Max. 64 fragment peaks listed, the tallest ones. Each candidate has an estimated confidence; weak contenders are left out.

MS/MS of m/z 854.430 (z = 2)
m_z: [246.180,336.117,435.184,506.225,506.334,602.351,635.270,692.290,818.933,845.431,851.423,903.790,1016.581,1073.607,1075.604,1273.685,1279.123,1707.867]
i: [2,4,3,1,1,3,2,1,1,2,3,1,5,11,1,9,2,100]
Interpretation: DGYVAEGPGENIFIVK
Match confidence: 90%
PTMs: none
Chemical formula: C78H118N18O25
Theoretical neutral mass: 1706.8516 Da
Bond coverage: 7 of 15
Protein: Branched-chain-amino-acid aminotransferase (ilvE, A0A1R4A9J4)
Organism: Cuniculiplasma divulgatum
Fragment annotation: y2 at 246.180, b3 at 336.117, b4 at 435.184, b5 at 506.225, y4 at 506.334, b6 at 635.270, b7 at 692.290, precursor-H2O²⁺ at 845.431, y9 at 1016.581, y10 at 1073.607, y12 at 1273.685, precursor at 1707.867

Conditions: The sample was prepared from Cuniculiplasma divulgatum. Experimental condition: strain: S5 (JCM 30642T); material: cells; medium: modified DSMZ medium 88. Enzyme used for proteolysis: trypsin.